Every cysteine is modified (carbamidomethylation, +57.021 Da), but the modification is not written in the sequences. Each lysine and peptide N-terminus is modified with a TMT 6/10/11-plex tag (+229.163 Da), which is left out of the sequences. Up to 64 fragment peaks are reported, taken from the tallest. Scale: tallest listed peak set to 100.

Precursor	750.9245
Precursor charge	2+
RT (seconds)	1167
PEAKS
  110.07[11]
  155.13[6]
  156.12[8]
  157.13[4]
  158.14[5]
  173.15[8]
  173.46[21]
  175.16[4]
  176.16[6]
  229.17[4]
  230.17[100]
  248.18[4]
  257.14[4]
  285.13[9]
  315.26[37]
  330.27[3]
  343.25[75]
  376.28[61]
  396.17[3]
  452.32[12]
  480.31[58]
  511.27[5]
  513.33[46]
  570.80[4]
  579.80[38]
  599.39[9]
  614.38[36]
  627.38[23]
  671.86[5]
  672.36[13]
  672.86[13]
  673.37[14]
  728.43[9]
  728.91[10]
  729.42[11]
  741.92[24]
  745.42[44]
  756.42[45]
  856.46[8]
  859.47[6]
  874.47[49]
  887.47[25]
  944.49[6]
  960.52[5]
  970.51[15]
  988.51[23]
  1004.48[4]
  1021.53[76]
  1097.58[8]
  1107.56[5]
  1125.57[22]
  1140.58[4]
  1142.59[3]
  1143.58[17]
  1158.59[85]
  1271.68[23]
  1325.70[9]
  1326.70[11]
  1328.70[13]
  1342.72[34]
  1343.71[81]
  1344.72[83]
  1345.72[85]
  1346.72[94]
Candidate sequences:
#1 LHFEMTHK (confidence 99%)
Precursor mass error: +1.3 ppm
Matched intensity: 62%
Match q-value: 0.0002
Source protein: A-kinase anchor protein 3 (AKAP3, O75969)
Location: 97-104
Fragment assignments: 110.07 -> immonium H; 230.17 -> tag ion; 257.14 -> internal HF-28; 285.13 -> internal HF; 315.26 -> a1; 343.25 -> b1; 376.28 -> y1; 452.32 -> a2; 480.31 -> b2; 511.27 -> y6^2; 513.33 -> y2; 570.80 -> y7-18^2; 579.80 -> y7^2; 599.39 -> a3; 614.38 -> y3; 627.38 -> b3; 728.43 -> a4; 741.92 -> precursor-18^2; 745.42 -> y4; 756.42 -> b4; 856.46 -> y5-18; 859.47 -> a5; 874.47 -> y5; 887.47 -> b5; 960.52 -> a6; 970.51 -> b6-18; 988.51 -> b6; 1021.53 -> y6; 1097.58 -> a7; 1107.56 -> b7-18; 1125.57 -> b7; 1140.58 -> y7-18; 1158.59 -> y7

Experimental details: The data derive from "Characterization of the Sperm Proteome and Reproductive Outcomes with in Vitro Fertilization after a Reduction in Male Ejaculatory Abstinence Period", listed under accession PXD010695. The sample was obtained from Homo sapiens. The sample: material: sperm from semen; clinical group: normal. Proteolysis: trypsin. Acquisition details: instrument Orbitrap Fusion, fragmentation HCD.